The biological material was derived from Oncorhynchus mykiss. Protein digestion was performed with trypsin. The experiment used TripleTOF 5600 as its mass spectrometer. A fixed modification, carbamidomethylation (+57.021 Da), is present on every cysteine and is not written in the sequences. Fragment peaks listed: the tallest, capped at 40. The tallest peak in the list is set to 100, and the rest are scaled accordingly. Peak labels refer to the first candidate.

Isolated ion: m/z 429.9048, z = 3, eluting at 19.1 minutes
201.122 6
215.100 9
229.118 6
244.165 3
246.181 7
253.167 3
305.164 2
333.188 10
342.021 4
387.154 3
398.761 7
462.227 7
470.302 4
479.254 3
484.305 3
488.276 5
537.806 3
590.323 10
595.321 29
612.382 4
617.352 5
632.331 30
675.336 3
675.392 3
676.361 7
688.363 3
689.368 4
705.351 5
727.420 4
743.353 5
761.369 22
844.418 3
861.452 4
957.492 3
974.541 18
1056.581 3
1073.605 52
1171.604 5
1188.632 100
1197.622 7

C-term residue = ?
Residue: arginine (R).

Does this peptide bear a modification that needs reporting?
No, there is none to report.

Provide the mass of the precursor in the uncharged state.
1286.693 Da, i.e. (m/z − 1.00728) × 3.

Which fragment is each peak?
333.188 y3; 462.227 y4; 590.323 y5; 705.351 y6; 861.452 y7; 974.541 y8; 1073.605 y9; 1188.632 y10; 215.100 b2; 1056.581 b9; 844.418 y7-NH3; 957.492 y8-NH3; 479.254 y8-NH3 2+; 1171.604 y10-NH3

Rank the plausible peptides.
VDVIRDKETGR (0.99)

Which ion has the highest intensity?
Ion: y10. m/z: 1188.632. Corresponds to the last 10 residues (DVIRDKETGR), charge 1+.

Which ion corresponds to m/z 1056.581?
It is b9 at m/z 1056.581: the first 9 residues (VDVIRDKET), charge 1+.

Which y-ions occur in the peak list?
y3, y4, y5, y6, y7, y8, y9 and y10.

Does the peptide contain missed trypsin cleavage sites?
After R5 and K7; 2 in total.